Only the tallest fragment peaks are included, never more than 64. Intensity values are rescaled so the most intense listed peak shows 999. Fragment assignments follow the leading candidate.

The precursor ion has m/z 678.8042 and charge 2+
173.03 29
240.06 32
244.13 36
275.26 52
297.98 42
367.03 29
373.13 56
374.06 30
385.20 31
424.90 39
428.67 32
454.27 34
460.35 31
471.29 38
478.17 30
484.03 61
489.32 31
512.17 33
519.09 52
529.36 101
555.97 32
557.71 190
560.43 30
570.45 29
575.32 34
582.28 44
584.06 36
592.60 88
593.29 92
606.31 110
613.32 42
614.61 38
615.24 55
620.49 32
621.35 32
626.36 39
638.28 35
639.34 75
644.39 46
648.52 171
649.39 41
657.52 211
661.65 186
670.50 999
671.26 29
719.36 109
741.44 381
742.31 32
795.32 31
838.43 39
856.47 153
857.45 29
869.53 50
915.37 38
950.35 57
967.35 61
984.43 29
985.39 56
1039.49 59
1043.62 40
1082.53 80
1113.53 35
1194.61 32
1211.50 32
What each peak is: 173.03 b1 | 244.13 b2 | 275.26 y2 | 373.13 b3 | 557.71 y9++ | 592.60 y10++ | 621.35 b5-NH3 | 638.28 b5 | 648.52 y5 | 649.39 y5 isotope | 719.36 y6 | 856.47 y7 | 857.45 y7 isotope | 950.35 b8-NH3 | 967.35 b8 | 984.43 y8 | 1082.53 b9 | 1113.53 y9
Call: [+43.0058]-EAEQHAEEDKK
Confidence: 90%
Theoretical neutral mass: 1355.5953 Da | Precursor error: -1.1 ppm | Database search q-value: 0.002 | Precursor neutral mass: 1355.594 Da | Residues the ladder does not order: none

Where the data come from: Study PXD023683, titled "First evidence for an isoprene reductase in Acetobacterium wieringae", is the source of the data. The sample: organism: enrichment culture (Acetobacterium wieringae and Comamonas sp.); material: cells; medium: H2/bicarbonate minimal medium; treatment: isoprene; time: 10 days. Digestion was done with trypsin. MS/MS on Orbitrap Fusion Lumos, fragmentation by HCD. The fragment scans are low resolution (about ±0.5 m/z).